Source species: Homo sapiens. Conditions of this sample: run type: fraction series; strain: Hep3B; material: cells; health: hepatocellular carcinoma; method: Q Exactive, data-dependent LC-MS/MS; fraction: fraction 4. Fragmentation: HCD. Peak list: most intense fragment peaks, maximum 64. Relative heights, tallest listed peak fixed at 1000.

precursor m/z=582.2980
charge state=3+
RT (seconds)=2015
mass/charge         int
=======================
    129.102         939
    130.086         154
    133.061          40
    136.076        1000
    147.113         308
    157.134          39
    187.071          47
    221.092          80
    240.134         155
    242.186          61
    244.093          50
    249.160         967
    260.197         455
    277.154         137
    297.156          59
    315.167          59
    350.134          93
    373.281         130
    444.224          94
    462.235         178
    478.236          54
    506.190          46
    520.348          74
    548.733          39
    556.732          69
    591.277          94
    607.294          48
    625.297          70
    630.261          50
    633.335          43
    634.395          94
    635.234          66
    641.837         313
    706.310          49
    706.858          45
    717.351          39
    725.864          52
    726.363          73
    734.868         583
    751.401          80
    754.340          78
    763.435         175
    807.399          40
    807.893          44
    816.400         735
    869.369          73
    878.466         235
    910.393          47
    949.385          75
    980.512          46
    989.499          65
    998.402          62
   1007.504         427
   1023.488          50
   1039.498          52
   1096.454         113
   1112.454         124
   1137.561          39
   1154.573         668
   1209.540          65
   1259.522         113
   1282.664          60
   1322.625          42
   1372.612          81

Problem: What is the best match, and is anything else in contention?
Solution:
- IYGEKFEDENFILK, probability 99%

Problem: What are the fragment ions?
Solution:
147.113 y1 +K
260.197 y2 +L
373.281 y3 +I
520.348 y4 +F
634.395 y5 +N
763.435 y6 +E
878.466 y7 +D
1007.504 y8 +E
1154.573 y9 +F
1282.664 y10 +K
641.837 y10++
734.868 y12++ +GE
816.400 y13++ +Y
277.154 b2 +IY
1372.612 b11
129.102 y1-H2O
130.086 y1-NH3
242.186 y2-H2O
989.499 y8-H2O
725.864 y12-H2O++
726.363 y12-NH3++
807.399 y13-H2O++
807.893 y13-NH3++
249.160 a2
187.071 internal GE
221.092 internal YG
244.093 internal EN
297.156 internal GEK-H2O
315.167 internal GEK
350.134 internal YGE
462.235 internal GEKF
506.190 internal DENF
136.076 imm(Y)

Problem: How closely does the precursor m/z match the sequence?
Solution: The m/z calculates to 582.2979, so the error is +0.1 ppm.